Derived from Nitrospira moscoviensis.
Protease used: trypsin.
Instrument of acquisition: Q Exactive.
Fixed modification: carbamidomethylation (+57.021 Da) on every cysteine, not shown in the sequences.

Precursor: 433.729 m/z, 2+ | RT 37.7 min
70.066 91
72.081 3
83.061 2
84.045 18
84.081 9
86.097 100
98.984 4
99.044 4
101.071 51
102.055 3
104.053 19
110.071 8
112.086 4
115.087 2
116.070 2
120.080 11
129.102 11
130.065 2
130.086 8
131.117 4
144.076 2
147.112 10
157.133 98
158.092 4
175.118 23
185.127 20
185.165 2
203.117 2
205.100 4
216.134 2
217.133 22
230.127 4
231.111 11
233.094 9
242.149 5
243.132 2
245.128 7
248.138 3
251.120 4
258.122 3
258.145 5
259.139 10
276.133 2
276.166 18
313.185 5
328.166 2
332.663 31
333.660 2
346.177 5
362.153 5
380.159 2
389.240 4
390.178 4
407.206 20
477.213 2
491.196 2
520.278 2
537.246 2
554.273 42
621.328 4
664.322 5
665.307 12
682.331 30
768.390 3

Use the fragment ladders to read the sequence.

A neutral mass of 865.443 Da follows from the precursor at m/z 433.729 with charge 2+.

y ladder, starting at 19.018 for water plus a proton, read from the C-terminus:
y1 175.118: +156.100 = R
y2 276.166: +101.048 = T
y3 407.206: +131.040 = M
y4 554.273: +147.067 = F
y5 682.331: +128.058 = Q
Taking the last y ion from MH+ leaves 184.12 = a gap, perhaps A + L/I

b fragments, read from the N-terminus, starting with one proton (1.007):
b2 185.127: +184.120 = a gap, perhaps A + L/I
b3 313.185: +128.058 = Q

From these steps alone: (184.120 Da)QFMTR.

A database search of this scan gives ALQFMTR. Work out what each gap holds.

184.120: AL, 184.121 by calculation
The peptide's calculated mass is 865.448 Da.

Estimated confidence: 99%
Ions assigned:
86.097,imm. L/I
157.133,a2
101.071,imm. Q
554.273,y4
332.663,y5-H2O(2+)
682.331,y5
175.118,y1
407.206,y3
185.127,b2
104.053,imm. M
84.045,imm. Q-NH3
276.166,y2
665.307,y5-NH3
120.080,imm. F
259.139,y2-NH3
233.094,int MT
664.322,y5-H2O
313.185,b3
242.149,int LQ
112.086,imm. R-NH3
158.092,y1-NH3
390.178,y3-NH3
205.100,int MT-CO
248.138,int QF-CO
276.133,int QF
537.246,y4-NH3